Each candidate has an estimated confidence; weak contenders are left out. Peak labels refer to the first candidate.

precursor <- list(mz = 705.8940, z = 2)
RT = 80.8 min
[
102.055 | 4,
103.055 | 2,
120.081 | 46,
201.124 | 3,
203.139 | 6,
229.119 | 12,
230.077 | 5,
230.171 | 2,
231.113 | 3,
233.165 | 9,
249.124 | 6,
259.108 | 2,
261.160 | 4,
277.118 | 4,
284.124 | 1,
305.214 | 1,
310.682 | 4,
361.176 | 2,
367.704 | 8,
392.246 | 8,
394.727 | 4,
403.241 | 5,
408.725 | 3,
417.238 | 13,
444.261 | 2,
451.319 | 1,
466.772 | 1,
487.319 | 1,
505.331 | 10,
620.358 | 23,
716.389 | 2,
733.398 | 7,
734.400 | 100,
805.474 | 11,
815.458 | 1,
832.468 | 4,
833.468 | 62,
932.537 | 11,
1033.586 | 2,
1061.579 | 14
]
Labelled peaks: y2+ +LA 203.139, b1+ +[TMTpro]-S 392.246, b2+ +I 505.331, b3+ +D 620.358, b4+ +N 734.400, b5+ +V 833.468, b6+ +V 932.537, b7+ +E 1061.579, b2-H2O+ 487.319, b4-H2O+ 716.389, b5-H2O+ 815.458, a5+ 805.474, a7+ 1033.586, internal ID-CO 201.124, internal ID 229.119, internal DN 230.077, internal FL-CO 233.165, internal EF-CO 249.124, internal EF-H2O 259.108, internal FL 261.160, internal EF 277.118, Imm-E 102.055, Imm-F 120.081, intact tag 305.214
Match: [TMTpro]-SIDNVVEFLA
Confidence: very strong
Alternative assignments: none
Modifications: a TMTpro tag on the N-terminus
Chemical formula: C58[13C]7H104N12[15N]2O20
Monoisotopic mass: 1409.7727 Da
Error: +0.5 ppm
Matched intensity: 85%
Cleavages seen: 8 of 9

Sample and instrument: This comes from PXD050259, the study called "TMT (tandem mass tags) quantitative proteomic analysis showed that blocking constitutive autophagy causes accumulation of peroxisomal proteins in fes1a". Species: Arabidopsis thaliana. Sample details: material: seedlings; medium: MS solid medium. The protein sample was treated with trypsin for digestion. Instrument = Q Exactive HF; fragmentation = HCD.